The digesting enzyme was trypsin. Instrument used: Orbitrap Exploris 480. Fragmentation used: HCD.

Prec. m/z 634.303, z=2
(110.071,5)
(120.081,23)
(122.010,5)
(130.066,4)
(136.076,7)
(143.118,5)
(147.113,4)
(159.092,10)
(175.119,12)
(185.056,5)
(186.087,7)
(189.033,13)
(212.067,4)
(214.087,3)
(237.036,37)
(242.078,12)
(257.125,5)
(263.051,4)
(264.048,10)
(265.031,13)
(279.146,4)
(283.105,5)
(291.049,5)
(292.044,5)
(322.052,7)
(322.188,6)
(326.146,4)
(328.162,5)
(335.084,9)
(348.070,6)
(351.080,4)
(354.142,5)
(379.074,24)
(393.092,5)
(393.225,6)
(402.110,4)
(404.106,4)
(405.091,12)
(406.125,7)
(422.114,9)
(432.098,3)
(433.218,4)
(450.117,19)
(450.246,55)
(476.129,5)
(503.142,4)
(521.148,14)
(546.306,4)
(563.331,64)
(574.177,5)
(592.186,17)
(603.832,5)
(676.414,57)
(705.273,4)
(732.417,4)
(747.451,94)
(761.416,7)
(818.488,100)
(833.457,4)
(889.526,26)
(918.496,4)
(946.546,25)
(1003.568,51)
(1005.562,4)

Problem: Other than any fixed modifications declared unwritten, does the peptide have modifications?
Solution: Yes. Modification entry: methylthio (MMTS) blocking on C2.

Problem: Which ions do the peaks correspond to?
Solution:
175.119 y1
322.188 y2
393.225 y3
450.246 y4
563.331 y5
676.414 y6
747.451 y7
818.488 y8
889.526 y9
946.546 y10
1003.568 y11
265.031 b2
322.052 b3
379.074 b4
521.148 b6
592.186 b7
705.273 b8
433.218 y4-NH3
546.306 y5-NH3
432.098 b5-H2O
503.142 b6-H2O
574.177 b7-H2O
237.036 a2
351.080 a4
186.087 internal-GGA
257.125 internal-GGAA
264.048 internal-C(mmts)GG
335.084 internal-C(mmts)GGA
120.081 Imm-F

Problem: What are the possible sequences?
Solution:
  DC(mmts)GGAAAILGAFR - 99%

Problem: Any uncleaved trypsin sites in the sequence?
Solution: No.

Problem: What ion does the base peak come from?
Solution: m/z 818.488 corresponds to y8, i.e. the last 8 residues (AAILGAFR), charge 1+.